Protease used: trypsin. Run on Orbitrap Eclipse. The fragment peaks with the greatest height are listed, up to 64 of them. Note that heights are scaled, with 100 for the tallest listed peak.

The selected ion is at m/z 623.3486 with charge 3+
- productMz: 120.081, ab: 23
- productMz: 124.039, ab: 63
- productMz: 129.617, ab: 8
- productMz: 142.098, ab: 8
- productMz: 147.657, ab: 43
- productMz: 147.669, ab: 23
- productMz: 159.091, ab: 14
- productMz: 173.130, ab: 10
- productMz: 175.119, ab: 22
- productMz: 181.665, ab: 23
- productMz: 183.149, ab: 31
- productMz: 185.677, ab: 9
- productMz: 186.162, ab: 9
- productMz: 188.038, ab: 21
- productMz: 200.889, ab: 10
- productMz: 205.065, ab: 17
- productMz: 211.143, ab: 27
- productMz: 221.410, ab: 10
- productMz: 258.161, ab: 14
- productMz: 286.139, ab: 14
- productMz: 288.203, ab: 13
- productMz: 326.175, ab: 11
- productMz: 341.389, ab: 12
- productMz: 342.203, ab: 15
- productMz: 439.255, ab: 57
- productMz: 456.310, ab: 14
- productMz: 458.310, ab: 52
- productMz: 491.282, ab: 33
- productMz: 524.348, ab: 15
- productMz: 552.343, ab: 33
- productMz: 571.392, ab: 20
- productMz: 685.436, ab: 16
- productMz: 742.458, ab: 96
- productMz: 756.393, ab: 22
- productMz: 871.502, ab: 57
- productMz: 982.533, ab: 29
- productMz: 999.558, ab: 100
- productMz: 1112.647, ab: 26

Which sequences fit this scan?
{"GM[Oxidation]PLLDLIQEGNLGLIR": "99%"}

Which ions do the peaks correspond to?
{"175.119": "y1", "183.149": "int PL-28", "205.065": "b2", "211.143": "int PL", "288.203": "y2", "342.203": "int LLD", "439.255": "int PLLD", "458.310": "y4", "491.282": "y9-18(2+)", "552.343": "int PLLDL", "571.392": "y5", "685.436": "y6", "742.458": "y7", "756.393": "b7", "871.502": "y8", "982.533": "y9-17", "999.558": "y9", "1112.647": "y10"}

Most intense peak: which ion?
m/z 999.558 represents y9, namely the last 9 residues (QEGNLGLIR), charge 1+.

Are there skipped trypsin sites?
No missed sites.

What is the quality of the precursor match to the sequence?
Expected m/z 623.3485; deviation +0.1 ppm.